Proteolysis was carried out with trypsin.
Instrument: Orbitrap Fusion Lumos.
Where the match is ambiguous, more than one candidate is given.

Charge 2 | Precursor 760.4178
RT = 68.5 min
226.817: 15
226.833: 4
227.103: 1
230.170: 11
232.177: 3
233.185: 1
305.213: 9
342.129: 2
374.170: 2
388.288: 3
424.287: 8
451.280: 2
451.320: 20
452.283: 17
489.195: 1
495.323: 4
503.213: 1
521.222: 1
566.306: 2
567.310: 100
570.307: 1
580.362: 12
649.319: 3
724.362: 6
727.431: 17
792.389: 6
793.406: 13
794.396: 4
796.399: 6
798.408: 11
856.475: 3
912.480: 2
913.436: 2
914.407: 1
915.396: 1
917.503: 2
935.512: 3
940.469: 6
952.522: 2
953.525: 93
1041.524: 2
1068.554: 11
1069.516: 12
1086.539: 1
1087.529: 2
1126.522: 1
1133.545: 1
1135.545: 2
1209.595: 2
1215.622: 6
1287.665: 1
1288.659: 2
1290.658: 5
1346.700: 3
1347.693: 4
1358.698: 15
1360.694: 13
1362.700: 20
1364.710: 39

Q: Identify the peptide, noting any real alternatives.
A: [TMTpro]-FDPEFEK[TMTpro], 99%

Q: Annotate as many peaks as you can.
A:
227.103,int. PE
305.213,intact tag
342.129,int. DPE
374.170,int. PEF
424.287,a1
451.320,y1
452.283,b1
489.195,int. DPEF
503.213,int. PEFE
567.310,b2
580.362,y2
727.431,y3
793.406,b4
856.475,y4
912.480,a5
935.512,y5-H2O
940.469,b5
953.525,y5
1041.524,a6
1068.554,y6
1069.516,b6

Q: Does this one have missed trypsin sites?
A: No, none.

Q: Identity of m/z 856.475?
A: At m/z 856.475 the ion is y4, which denotes the last 4 residues (EFEK), charge 1+.